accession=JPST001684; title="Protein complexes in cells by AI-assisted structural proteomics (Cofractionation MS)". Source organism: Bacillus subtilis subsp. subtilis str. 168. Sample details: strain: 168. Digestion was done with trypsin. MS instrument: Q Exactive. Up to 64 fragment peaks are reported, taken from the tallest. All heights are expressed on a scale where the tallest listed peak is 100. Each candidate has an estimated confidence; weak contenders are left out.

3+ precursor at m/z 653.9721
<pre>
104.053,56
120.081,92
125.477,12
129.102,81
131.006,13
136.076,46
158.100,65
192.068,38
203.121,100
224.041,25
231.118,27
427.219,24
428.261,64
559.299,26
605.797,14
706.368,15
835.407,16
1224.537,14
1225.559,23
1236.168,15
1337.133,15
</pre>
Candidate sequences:
1. MVETFKEEMEFMGPVR - 0.90
Modified residues: none; Chemical formula: C86H134N20O26S3; Calculated mass: 1958.8940 Da; Mass error: +0.2 ppm; Share of listed intensity explained: 52%; Cleavages seen: 6 of 15; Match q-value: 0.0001; Order not shown by the fragments: M1-V2, E3-K6, E7-M9, G13-R16
Labelled peaks: 428.26: y4, 559.30: y5 +M, 706.37: y6 +F, 835.41: y7 +E, 1224.54: y10 +EEM, 231.12: b2 +MV, 203.12: a2, 104.05: imm. M, 120.08: imm. F